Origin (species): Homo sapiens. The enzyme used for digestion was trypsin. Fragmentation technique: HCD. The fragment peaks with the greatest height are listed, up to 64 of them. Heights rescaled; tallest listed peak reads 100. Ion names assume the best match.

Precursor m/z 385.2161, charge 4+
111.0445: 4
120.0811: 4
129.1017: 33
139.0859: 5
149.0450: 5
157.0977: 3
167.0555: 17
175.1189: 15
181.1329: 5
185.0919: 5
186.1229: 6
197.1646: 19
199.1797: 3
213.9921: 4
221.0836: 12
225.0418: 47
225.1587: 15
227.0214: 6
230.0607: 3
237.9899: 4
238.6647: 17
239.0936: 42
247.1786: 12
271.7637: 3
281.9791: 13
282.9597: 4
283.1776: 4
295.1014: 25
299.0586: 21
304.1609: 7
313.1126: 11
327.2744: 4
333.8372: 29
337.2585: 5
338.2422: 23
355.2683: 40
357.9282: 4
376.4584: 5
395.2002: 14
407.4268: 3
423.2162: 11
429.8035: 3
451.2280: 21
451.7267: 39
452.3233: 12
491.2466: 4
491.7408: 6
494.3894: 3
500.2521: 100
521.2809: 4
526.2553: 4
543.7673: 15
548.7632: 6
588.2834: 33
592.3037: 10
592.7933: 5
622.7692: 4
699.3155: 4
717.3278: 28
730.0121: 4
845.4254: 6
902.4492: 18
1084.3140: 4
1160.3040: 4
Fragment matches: y1 (175.1189) | y2 (304.1609) | y3 (451.2280) | y4 (588.2834) | y5 (717.3278) | y6 (845.4254) | y6^2+ (423.2162) | y7 (902.4492) | y7^2+ (451.7267) | y8^2+ (500.2521) | y8^3+ (333.8372) | y9^2+ (543.7673) | y10^2+ (592.3037) | y10^3+ (395.2002) | b3 (355.2683) | b4 (452.3233) | y5-H2O (699.3155) | y8-H2O^2+ (491.2466) | y8-NH3^2+ (491.7408) | b2-NH3 (225.1587) | b3-H2O (337.2585) | b3-NH3 (338.2422) | a3 (327.2744) | int PS-CO (157.0977) | int PS (185.0919) | int GK (186.1229) | int PGK (283.1776) | immonium F (120.0811)
Potential peptides:
- KIIPSPGKEHFER - 0.99
Monoisotopic mass: 1536.8413 Da
Precursor error: -3.9 ppm
Explained intensity: 57%
Bonds covered: 10 of 12
Organism: Homo sapiens